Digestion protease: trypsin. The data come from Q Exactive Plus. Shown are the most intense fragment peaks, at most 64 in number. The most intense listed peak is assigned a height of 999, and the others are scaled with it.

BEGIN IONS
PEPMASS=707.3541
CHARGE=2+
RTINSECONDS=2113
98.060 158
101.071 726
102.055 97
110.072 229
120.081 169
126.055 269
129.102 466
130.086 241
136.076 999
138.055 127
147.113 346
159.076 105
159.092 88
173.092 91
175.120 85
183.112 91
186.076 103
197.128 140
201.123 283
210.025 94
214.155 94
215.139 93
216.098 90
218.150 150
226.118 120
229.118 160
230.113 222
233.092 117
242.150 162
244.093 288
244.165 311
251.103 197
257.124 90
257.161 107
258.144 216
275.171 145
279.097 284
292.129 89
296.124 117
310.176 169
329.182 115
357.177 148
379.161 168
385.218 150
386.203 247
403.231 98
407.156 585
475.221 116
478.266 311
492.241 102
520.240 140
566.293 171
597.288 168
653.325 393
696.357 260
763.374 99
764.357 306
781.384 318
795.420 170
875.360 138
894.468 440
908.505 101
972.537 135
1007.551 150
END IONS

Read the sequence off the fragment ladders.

The precursor at m/z 707.3541, charge 2+, has a neutral mass of 1412.694 Da.

y-ion series, C-terminus onward, starting at 19.018 (water plus a proton):
y1 147.113: +128.095 = K
y2 275.171: +128.058 = Q
y3 403.231: +128.060 = Q
y4 566.293: +163.062 = Y
y5 653.325: +87.032 = S
y6 781.384: +128.059 = Q
y7 894.468: +113.084 = L/I
y8 1007.551: +113.083 = L/I
Gap from the last y ion to MH+: 406.15 = an unread stretch

Reading from the N-terminal end, the b series starts at a proton (1.007):
b2 279.097: +278.090 = possibly D + Y, or F + M, or M + M(+15.99)
b3 407.156: +128.059 = Q
b4 520.240: +113.084 = L/I

Putting the steps together: [278.090 Da]QLLQSYQQK. This is not a full sequence. L stands for leucine or isoleucine, which have the same mass.

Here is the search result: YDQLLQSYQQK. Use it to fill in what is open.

- YD: calculated 278.090, observed 278.090
Whole peptide: calculated 1412.694 Da, measured 1412.694.

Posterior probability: 0.99
Peak labels: {"101.071": "Q immonium", "129.102": "y1-H2O", "130.086": "y1-NH3", "136.076": "Y immonium", "147.113": "y1", "214.155": "int QL-CO", "216.098": "int QS", "242.150": "int QL", "244.093": "int DQ", "251.103": "a2", "257.124": "int QQ", "257.161": "y2-H2O", "258.144": "y2-NH3", "275.171": "y2", "279.097": "b2", "292.129": "int YQ", "329.182": "int LQS", "357.177": "int DQL", "379.161": "a3", "385.218": "y3-H2O", "386.203": "y3-NH3", "403.231": "y3", "407.156": "b3", "492.241": "a4", "520.240": "b4", "566.293": "y4", "653.325": "y5", "763.374": "y6-H2O", "764.357": "y6-NH3", "781.384": "y6", "894.468": "y7", "1007.551": "y8"}